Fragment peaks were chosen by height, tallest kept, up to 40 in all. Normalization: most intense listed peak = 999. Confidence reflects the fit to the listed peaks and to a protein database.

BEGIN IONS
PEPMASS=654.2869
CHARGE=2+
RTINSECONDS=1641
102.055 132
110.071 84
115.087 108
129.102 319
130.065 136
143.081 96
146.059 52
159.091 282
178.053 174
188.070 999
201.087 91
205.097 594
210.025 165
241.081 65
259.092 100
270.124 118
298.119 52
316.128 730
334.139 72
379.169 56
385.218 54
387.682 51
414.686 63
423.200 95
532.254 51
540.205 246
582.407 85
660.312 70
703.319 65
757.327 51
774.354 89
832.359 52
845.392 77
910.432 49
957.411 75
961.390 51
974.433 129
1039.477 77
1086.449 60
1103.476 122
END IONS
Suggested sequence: AAKNM[Oxidation]QNAEEW
Confidence in the match: high
Other possibilities: nothing close
Formula: C54H82N16O20S | Precursor mass error: -1.5 ppm | Explained intensity: 57% | Backbone bonds with an ion: 8 of 10 | Residues the ladder does not order: K3-N4
Fragment assignments:
imm E	102.055
a2	115.087
b2	143.081
imm W	159.091
int. AE	201.087
y1	205.097
int. EE-H2O	241.081
int. EE	259.092
y2-H2O	316.128
y2	334.139
b7-NH3++	379.169
b4	385.218
b7++	387.682
b8-NH3++	414.686
b8++	423.200
b5	532.254
b6	660.312
b7-NH3	757.327
b7	774.354
b8	845.392
b9-CH4SO	910.432
b9-NH3	957.411
b9	974.433
b10-CH4SO	1039.477
b10-NH3	1086.449
b10	1103.476

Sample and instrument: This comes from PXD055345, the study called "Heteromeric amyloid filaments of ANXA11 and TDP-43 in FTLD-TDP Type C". Organism of origin: Homo sapiens. The sample: material: prefrontal cortex, sarkosyl-insoluble filament extract; clinical group: FTLD-TDP type C; extract: sarkosyl-insoluble, chymotrypsin digest; fraction: 1. Proteolysis was carried out with chymotrypsin. The fragmentation method was HCD, and the measurements were made on Q Exactive Plus.